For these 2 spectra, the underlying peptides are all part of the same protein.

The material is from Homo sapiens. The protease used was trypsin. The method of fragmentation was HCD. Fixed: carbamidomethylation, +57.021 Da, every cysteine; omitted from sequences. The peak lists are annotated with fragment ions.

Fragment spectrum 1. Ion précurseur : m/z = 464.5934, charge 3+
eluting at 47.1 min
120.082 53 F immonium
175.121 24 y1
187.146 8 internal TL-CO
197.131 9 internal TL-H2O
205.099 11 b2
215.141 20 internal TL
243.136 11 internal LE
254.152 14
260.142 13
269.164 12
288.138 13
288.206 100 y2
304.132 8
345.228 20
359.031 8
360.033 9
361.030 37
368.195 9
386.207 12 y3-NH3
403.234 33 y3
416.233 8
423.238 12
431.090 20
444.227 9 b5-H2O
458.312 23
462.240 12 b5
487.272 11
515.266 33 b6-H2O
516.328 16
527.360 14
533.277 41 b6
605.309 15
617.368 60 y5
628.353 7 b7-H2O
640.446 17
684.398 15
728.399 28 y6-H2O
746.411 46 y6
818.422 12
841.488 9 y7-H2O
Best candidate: FGGSLALETLDLR (confidence 0.99)

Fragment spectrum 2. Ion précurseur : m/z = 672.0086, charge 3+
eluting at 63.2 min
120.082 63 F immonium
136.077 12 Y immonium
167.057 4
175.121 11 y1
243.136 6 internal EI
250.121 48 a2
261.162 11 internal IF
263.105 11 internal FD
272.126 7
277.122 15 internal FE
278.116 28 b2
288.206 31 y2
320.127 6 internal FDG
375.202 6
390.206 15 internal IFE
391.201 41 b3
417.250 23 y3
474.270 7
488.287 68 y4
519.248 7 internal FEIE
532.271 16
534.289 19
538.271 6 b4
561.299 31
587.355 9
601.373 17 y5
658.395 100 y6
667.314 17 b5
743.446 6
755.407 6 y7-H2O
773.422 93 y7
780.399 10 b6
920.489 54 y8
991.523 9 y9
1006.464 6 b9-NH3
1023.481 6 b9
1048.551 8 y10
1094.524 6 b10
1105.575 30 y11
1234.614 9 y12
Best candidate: NYIFEIEGGAFDGLAELR (confidence 0.99)

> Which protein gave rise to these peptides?
Transforming growth factor beta activator LRRC33 (NRROS, Q86YC3).

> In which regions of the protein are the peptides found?
NYIFEIEGGAFDGLAELR (191-208), FGGSLALETLDLR (554-566).

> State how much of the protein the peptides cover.
Coverage 4% (31/692 residues).